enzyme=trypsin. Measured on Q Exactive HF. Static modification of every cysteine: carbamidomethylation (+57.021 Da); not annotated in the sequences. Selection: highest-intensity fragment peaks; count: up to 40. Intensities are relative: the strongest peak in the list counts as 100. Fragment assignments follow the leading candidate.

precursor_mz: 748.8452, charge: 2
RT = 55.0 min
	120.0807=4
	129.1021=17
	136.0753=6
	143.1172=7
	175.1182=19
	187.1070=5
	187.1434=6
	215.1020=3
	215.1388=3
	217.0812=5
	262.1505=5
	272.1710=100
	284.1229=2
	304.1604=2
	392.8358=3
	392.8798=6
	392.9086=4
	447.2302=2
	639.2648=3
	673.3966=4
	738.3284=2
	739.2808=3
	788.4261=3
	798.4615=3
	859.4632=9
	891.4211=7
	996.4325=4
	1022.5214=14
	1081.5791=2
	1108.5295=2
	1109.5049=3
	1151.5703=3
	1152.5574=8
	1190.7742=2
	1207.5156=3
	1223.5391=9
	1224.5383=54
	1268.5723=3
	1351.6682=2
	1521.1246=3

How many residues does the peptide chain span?
Residues: 13.

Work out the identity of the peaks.
- 136.08: imm(Y)
- 175.12: y1
- 217.08: b2
- 447.23: y4
- 673.40: y6
- 788.43: y7
- 859.46: y8
- 1022.52: y9
- 1151.57: y10

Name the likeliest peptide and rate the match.
TDEEYADLLNSAR [secure]

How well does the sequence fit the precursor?
Calculation gives m/z 748.8468, hence an error of -2.1 ppm.

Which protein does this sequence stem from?
PwLAP aminopeptidase (M17 family) (A0A5K4F847), residues 486 to 498; it is shared, with other genes numbering 2.